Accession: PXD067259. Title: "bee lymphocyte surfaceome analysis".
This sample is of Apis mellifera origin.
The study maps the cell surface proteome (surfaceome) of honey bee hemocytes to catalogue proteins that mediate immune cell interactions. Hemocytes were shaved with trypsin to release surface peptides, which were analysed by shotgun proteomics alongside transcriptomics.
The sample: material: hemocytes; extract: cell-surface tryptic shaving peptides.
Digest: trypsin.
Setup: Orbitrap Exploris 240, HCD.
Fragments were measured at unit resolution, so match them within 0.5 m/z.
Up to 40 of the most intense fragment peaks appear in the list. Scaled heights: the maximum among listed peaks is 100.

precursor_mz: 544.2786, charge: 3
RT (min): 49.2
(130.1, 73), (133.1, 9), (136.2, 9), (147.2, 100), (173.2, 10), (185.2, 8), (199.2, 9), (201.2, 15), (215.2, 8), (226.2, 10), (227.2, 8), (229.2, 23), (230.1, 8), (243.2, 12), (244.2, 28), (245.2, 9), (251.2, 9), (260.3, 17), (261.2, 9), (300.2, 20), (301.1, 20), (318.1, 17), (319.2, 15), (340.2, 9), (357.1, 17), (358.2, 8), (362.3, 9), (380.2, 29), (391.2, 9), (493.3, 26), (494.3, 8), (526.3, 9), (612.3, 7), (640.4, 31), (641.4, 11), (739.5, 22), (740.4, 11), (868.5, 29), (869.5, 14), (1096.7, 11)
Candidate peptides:
  NQHLFVELDQFIQ [very high, 99%]
Formula: C75H111N19O22
Precursor mass error: -0.7 ppm
Intensity explained: 60%
Bonds covered: 9 of 12
Organism: Apis mellifera
Measured neutral mass: 1629.814 Da
Termini: one end was not made by the enzyme
Stretches of unproven order: N1-Q2, L8-D9, Q10-F11
Interpreted peaks:
y1	147.2
y2	260.3
b2	243.2
b3	380.2
b4	493.3
b5	640.4
b6	739.5
b7	868.5
b9	1096.7
y1-NH3	130.1
b2-NH3	226.2
b3-H2O	362.3
a2	215.2
b4 13C	494.3
b5 13C	641.4
b6 13C	740.4
b7 13C	869.5